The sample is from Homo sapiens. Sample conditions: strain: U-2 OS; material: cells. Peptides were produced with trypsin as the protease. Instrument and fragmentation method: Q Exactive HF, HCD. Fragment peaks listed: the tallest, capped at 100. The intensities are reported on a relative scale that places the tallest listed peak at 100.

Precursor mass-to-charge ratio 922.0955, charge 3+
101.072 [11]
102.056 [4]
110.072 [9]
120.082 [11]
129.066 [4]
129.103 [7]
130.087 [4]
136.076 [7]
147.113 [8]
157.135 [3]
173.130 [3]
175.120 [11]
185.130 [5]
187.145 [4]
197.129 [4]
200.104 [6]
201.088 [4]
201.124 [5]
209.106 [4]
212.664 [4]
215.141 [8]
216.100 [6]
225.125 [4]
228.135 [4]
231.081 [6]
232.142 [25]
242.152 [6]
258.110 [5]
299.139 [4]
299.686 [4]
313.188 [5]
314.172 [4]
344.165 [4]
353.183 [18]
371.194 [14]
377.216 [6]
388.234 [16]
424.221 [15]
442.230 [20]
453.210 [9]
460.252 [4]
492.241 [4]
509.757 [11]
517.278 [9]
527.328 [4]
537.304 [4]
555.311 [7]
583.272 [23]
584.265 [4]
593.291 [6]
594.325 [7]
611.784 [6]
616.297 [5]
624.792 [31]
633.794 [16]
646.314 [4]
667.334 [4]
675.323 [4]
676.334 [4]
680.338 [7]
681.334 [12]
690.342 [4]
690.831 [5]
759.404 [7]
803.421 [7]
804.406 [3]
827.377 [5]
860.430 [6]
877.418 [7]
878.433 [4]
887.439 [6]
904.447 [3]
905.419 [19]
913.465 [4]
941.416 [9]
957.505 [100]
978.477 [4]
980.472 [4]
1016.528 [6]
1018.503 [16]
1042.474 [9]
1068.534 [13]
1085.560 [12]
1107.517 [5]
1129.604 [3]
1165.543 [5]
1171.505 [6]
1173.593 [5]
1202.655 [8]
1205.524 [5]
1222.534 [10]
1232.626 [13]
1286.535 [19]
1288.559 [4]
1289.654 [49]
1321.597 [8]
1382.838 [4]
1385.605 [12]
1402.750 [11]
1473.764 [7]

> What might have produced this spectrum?
HAHLTDTEIM[Oxidation]TLVDETNM[Oxidation]YEGVGR
Match confidence: very strong

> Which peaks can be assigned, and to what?
175.12: y1 +R
232.14: y2 +G
388.23: y4 +GV
517.28: y5 +E
680.34: y6 +Y
827.38: y7 +M[Oxidation]
941.42: y8 +N
1042.47: y9 +T
1171.51: y10 +E
1286.54: y11 +D
1385.61: y12 +V
209.11: b2 +HA
675.32: b6
905.42: b8 +TE
453.21: b8++
1018.50: b9 +I
509.76: b9++
1165.54: b10 +M[Oxidation]
583.27: b10++
633.79: b11++ +T
690.34: b12++ +L
978.48: y9-CH4SO
1107.52: y10-CH4SO
624.79: b11-H2O++
681.33: b12-H2O++
877.42: a8
102.06: imm(E)
110.07: imm(H)
136.08: imm(Y)

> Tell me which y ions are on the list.
y1, y2, y4, y5, y6, y7, y8, y9, y10, y11 and y12.

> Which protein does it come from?
Prefoldin subunit 1 (PFDN1, O60925), residues 43 to 66.

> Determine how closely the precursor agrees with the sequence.
Expected m/z 922.0899; deviation +6.0 ppm.

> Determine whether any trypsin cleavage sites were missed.
Zero.